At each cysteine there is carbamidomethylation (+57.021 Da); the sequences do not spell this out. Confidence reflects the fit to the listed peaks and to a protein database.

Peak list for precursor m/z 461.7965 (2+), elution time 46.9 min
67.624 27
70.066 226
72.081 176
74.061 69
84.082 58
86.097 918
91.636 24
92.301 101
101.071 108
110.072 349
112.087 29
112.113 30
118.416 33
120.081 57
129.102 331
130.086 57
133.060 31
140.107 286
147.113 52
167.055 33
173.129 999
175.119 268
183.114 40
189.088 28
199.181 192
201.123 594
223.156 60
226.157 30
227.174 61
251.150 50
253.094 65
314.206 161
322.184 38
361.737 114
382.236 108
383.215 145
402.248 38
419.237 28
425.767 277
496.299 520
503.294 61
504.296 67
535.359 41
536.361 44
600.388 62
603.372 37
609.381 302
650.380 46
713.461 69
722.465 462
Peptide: TVLIIAHR (confidence 0.95); else TVLLIAHR (confidence 0.05)
Leucine and isoleucine cannot be told apart here.
Modified residues: none; Molecular formula: C42H75N13O10; Monoisotopic mass: 921.5760 Da; Precursor error: +2.7 ppm; Explained intensity: 68%; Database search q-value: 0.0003; Observed mass: 921.578 Da; Order not shown by the fragments: T1-V2, A6-H7
Annotated peaks (best match): a2 at 173.129; imm. L/I at 86.097; b2 at 201.123; y4 at 496.299; y6 at 722.465; imm. H at 110.072; y5 at 609.381; y1 at 175.119; int(LI-CO) at 199.181; imm. V at 72.081; b3 at 314.206; y3 at 383.215; y6^2 at 361.737; a1 at 74.061; int(LI) at 227.174; b2-H2O at 183.114; int(IAH) at 322.184; imm. R-NH3 at 112.087

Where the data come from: Derived from Mus musculus. Sample details: strain: CT26; tumor type: colorectal cancer; extract: membrane-enriched fraction. The proteins had been digested by trypsin. Instrument used: Q Exactive. Fragmentation used: HCD.